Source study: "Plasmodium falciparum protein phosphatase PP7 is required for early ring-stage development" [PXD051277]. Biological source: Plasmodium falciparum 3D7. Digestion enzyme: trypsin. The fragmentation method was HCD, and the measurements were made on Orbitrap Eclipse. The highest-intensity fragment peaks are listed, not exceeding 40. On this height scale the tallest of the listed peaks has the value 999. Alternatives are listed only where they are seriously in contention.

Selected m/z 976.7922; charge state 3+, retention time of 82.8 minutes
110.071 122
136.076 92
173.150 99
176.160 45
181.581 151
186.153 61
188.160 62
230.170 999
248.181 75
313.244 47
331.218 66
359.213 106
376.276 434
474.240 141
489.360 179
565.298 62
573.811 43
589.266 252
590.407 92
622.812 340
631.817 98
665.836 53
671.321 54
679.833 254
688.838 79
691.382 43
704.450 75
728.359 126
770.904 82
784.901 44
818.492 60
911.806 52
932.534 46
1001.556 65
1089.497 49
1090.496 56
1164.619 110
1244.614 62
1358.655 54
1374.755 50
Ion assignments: 376.276 y1 +K[+229.1629], 489.360 y2 +L, 590.407 y3 +T, 704.450 y4 +N, 818.492 y5 +N, 932.534 y6 +N, 359.213 b1 +[+229.1629]-E, 474.240 b2 +D, 589.266 b3 +D, 1001.556 y7-H3PO4, 1164.619 y8-H3PO4, 1374.755 y10-H3PO4, 565.298 b6-H3PO4++, 1244.614 b7-H3PO4, 622.812 b7-H3PO4++, 1358.655 b8-H3PO4, 679.833 b8-H3PO4++, 728.359 b9-H3PO4++, 784.901 b10-H3PO4++, 331.218 a1, 136.076 immonium Y, 230.170 whole tag
Interpretation: [+229.1629]-EDDNK[+229.1629]S[+79.9663]DNPLYS[+79.9663]NNNTLK[+229.1629]
Assignment confidence: very strong, 99%
Other possibilities: none close
Mods: a TMT 6/10/11-plex tag on the N-terminus, a TMT 6/10/11-plex tag on K5, phosphorylation on S6, phosphorylation on S12 and a TMT 6/10/11-plex tag on K18
Elemental formula: C109[13C]12H195N28[15N]3O48P2
Precursor error: -0.4 ppm
Explained intensity: 74%
Protein match: Uncharacterized protein PFD1115c (PFD1115c, Q8IFN0)
Taxon: Plasmodium falciparum
Measured neutral mass: 2927.355 Da
Order not shown by the fragments: N4-S12